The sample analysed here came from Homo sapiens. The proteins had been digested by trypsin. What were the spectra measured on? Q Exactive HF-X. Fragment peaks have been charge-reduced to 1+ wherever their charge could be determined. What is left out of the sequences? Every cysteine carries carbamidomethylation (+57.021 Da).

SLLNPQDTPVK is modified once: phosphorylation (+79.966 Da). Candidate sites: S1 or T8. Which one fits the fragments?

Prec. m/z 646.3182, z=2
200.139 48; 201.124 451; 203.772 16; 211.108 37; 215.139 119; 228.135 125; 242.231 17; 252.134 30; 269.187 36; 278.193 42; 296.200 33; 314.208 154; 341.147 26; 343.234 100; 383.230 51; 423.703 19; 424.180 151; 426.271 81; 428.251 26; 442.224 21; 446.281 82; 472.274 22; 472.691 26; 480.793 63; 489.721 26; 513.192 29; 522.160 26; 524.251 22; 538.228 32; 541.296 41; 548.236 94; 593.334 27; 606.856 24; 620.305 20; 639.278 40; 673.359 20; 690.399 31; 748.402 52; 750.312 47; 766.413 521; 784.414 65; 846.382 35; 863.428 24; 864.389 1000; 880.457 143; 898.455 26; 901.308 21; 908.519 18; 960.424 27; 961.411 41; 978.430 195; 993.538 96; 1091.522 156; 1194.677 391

It sits on T8: SLLNPQDT(ph)PVK. Looking at b2 at 201.124, y7 at 864.389 and y8 at 978.430, the match is with T8, not with S1.

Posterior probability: 99%
Annotation: 200.14 [internal LN-CO], 201.12 [b2], 228.14 [internal LN], 296.20 [b3-H2O], 314.21 [b3], 341.15 [internal PQD], 343.23 [y3], 424.18 [y7-NH3 2+], 426.27 [y4-H3PO4], 428.25 [b4], 489.72 [y8 2+], 522.16 [internal PQDT(ph)], 524.25 [y4], 541.30 [y5-H3PO4], 639.28 [y5], 750.31 [y6-NH3], 766.41 [y7-H3PO4], 846.38 [y7-H2O], 864.39 [y7], 880.46 [y8-H3PO4], 960.42 [y8-H2O], 961.41 [y8-NH3], 978.43 [y8], 993.54 [y9-H3PO4], 1091.52 [y9]